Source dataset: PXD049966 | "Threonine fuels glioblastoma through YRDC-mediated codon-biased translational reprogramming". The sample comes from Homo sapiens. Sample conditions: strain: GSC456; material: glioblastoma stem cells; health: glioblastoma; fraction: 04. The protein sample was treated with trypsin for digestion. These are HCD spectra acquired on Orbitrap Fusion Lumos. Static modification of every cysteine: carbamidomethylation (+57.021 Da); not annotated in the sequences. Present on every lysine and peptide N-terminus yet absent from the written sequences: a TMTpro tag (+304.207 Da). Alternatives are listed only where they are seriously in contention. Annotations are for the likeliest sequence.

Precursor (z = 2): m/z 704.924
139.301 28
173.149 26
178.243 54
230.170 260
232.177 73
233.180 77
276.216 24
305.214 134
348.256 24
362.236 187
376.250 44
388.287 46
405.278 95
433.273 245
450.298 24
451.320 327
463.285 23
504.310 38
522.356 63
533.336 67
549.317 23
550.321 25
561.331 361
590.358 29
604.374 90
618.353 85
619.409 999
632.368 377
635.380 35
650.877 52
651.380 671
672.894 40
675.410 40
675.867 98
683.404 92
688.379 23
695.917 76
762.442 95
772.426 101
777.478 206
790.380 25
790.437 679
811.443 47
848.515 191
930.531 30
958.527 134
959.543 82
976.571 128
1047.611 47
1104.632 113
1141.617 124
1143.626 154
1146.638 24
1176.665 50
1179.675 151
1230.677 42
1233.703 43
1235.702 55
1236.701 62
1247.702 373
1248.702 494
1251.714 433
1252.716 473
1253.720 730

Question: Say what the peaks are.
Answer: 305.21 [cleaved tag], 362.24 [b1], 405.28 [a2], 433.27 [b2], 451.32 [y1], 522.36 [y2], 533.34 [a3], 561.33 [b3], 604.37 [a4], 619.41 [y3], 632.37 [b4], 695.92 [p-H2O 2+], 762.44 [a6], 772.43 [b6-H2O], 777.48 [y5], 790.44 [b6], 848.52 [y6], 930.53 [a8], 958.53 [b8], 959.54 [y7-NH3], 976.57 [y7], 1047.61 [y8]

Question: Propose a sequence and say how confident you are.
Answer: GAQAASPAK - 0.99

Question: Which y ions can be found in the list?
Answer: y1, y2, y3, y5, y6, y7 and y8.

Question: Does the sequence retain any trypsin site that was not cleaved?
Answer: The peptide contains none.

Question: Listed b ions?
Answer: b1, b2, b3, b4, b6 and b8.